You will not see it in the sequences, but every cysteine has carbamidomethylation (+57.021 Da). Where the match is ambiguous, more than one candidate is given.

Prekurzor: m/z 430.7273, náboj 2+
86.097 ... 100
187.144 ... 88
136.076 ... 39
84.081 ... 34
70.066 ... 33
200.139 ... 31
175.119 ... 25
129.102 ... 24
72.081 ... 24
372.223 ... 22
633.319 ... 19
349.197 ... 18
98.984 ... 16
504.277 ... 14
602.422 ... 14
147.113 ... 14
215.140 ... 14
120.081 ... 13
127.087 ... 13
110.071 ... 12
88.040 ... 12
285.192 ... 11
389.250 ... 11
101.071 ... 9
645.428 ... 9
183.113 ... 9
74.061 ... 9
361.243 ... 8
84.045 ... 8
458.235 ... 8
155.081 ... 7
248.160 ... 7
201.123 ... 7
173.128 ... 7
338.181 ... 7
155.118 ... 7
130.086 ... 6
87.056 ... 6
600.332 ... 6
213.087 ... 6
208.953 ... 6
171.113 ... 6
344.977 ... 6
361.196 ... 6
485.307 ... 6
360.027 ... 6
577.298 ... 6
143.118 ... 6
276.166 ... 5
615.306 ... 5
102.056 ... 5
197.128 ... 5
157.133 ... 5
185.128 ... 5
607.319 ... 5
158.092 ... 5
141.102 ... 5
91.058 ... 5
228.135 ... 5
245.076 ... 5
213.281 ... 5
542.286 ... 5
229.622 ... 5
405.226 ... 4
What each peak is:
74.061  imm. T
84.045  imm. E-H2O
86.097  imm. L/I
87.056  a1
88.040  imm. D
102.056  imm. E
158.092  y1-NH3
175.119  y1
200.139  a2
228.135  b2
276.166  y2
372.223  y3-NH3
389.250  y3
504.277  y4
615.306  y5-H2O
633.319  y5
Proposed peptide: NLEDLTR (likely)
Neutral mass: 859.440 Da

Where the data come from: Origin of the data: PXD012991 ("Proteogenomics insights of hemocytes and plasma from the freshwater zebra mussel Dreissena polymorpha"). The sample comes from Dreissena polymorpha. Proteins were digested with trypsin. MS/MS acquired on Q Exactive.